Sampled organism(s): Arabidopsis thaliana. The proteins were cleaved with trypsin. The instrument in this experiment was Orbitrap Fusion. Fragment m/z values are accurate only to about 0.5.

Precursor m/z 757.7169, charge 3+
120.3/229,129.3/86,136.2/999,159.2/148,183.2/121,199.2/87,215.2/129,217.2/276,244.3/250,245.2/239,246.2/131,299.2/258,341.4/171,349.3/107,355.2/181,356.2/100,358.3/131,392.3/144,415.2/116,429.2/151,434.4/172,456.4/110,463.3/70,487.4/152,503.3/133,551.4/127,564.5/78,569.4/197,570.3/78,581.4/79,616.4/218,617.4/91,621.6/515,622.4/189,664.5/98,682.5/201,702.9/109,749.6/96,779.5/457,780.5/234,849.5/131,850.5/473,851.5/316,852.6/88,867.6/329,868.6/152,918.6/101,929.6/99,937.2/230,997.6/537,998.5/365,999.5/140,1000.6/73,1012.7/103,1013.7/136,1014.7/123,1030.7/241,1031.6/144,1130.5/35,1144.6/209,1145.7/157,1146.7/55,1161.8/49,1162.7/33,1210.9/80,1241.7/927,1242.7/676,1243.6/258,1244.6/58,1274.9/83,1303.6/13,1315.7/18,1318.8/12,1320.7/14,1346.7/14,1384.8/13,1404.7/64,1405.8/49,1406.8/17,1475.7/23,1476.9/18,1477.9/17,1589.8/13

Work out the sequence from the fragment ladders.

For the precursor at m/z 757.7169 in charge state 3+, the neutral mass is 2270.129 Da.

y ladder, read from the C-terminal end, beginning with water plus a proton (19.018):
y2 244.3: +225.3 = a gap that fits K/Q + P (order open)
y3 358.3: +114.0 = N
y4 487.4: +129.1 = E
y5 616.4: +129.0 = E
y6 779.5: +163.1 = Y
y7 850.5: +71.0 = A
y8 997.6: +147.1 = F
y9 1144.6: +147.0 = F
y10 1241.7: +97.1 = P
y11 1404.7: +163.0 = Y
y12 1475.7: +71.0 = A
y13 1589.8: +114.1 = N
Gap between the last y ion and the whole peptide (MH+): 681.3 = an unread stretch

b ions, from the N-terminus, starting at a proton (1.007):
b2 159.2: +158.2 = a gap that fits A + S, or G + T (order open)
b 456.4: +297.2 = a gap that fits C(+57.02) + H (order open)
b 569.4: +113.0 = L/I
b 682.5: +113.1 = L/I
b 867.6: +185.1 = a gap that fits A + N, or G + K/Q (order open)
b 1030.7: +163.1 = Y
b 1274.9: +244.2 = a gap that fits D + E, or F + P, or L/I + M, or M(+15.99) + P (order open)

These steps get as far as [158.2][297.2]LLNAYPFFAYEEN[225.3], leaving the gaps open. Mass does not tell L from I, so L stands for either.

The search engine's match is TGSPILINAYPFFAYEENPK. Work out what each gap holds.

158.2 = TG (calculated 158.069)
297.2 = SPI (calculated 297.169)
225.3 = PK (calculated 225.148)
Whole peptide: calculated 2270.126 Da, measured 2270.129.

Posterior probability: 99%
Ions assigned:
m/z 129.3: y1-H2O
m/z 136.2: immonium Y
m/z 159.2: b2
m/z 244.3: y2
m/z 358.3: y3
m/z 434.4: b9 2+
m/z 456.4: b5
m/z 487.4: y4
m/z 551.4: b6-H2O
m/z 564.5: b11 2+
m/z 569.4: b6
m/z 570.3: b6 isotope
m/z 616.4: y5
m/z 617.4: y5 isotope
m/z 621.6: y10 2+
m/z 664.5: b7-H2O
m/z 682.5: b7
m/z 702.9: y11 2+
m/z 779.5: y6
m/z 780.5: y6 isotope
m/z 849.5: b9-H2O
m/z 850.5: y7
m/z 851.5: y7 isotope
m/z 867.6: b9
m/z 868.6: b9 isotope
m/z 997.6: y8
m/z 998.5: y8 isotope
m/z 1013.7: y17 2+
m/z 1030.7: b10
m/z 1031.6: b10 isotope
m/z 1144.6: y9
m/z 1145.7: y9 isotope
m/z 1241.7: y10
m/z 1242.7: y10 isotope
m/z 1274.9: b12
m/z 1404.7: y11
m/z 1405.8: y11 isotope
m/z 1475.7: y12
m/z 1476.9: y12 isotope
m/z 1589.8: y13